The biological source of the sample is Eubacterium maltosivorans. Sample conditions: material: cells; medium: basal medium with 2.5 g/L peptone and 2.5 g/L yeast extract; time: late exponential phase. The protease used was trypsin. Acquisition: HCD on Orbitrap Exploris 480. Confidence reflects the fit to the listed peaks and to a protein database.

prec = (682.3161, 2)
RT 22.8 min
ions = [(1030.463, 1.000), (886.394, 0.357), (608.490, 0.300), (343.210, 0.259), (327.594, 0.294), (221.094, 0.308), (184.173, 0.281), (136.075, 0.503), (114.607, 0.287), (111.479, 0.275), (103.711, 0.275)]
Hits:
1. YGIGSGYEFSQR (strong, 90%)
Modifications: none
Calculated mass: 1362.6204 Da
Error: -2.0 ppm
Bond coverage: 3 of 11
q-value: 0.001
Protein: Aminotransferase (CPZ25_008170, A0A4P9C7F4)
Residues: 339-350
Neutral mass: 1362.618 Da
Order not shown by the fragments: Y1-G2, G4-S5, G6-R12
Marked peaks: imm. Y at 136.075, b2 at 221.094, y7 at 886.394, y9 at 1030.463